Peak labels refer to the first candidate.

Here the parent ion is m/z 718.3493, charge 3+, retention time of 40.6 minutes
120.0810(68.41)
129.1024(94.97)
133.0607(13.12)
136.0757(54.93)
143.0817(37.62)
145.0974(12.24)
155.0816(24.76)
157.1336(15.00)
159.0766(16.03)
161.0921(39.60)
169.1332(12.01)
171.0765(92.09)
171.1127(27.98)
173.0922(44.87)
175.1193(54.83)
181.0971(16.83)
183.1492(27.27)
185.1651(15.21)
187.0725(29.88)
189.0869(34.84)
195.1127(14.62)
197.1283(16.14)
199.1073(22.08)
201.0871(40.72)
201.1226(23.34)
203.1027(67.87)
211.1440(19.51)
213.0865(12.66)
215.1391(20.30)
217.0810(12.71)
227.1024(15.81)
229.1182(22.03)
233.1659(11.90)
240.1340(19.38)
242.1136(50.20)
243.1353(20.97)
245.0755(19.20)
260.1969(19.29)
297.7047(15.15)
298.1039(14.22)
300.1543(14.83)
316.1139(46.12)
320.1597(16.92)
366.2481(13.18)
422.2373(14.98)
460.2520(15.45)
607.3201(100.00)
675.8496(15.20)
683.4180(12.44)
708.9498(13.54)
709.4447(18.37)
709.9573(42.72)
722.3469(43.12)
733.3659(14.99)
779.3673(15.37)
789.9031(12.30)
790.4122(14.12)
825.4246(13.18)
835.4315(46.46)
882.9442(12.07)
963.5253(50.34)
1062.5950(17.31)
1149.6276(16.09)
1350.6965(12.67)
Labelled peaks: 175.1193 y1+ +R, 460.2520 y4+ +GLD, 607.3201 y5+ +F, 722.3469 y6+ +D, 835.4315 y7+ +L, 963.5253 y8+ +K, 1062.5950 y9+ +V, 1149.6276 y10+ +S, 1350.6965 y12+ +SN, 675.8496 y12++, 733.3659 y13++ +D, 789.9031 y14++ +L, 825.4246 y15++ +A, 882.9442 y16++ +D, 189.0869 b2+ +ST, 171.0765 b2-H2O+, 242.1136 b3-H2O+, 161.0921 a2+, 298.1039 internal AED-H2O, 300.1543 internal DAL, 316.1139 internal AED, 120.0810 imm F
Top candidate: STAEDALDSNSVKLDFGLDR
Estimated probability: 99%
Formula: C90H145N25O36; Mass error: -1.1 ppm; Matched intensity: 44%; Cleavages seen: 14 of 19; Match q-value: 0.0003

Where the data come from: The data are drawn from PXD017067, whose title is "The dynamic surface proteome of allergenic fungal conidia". Digestion was done with trypsin. Source instrument: Q Exactive.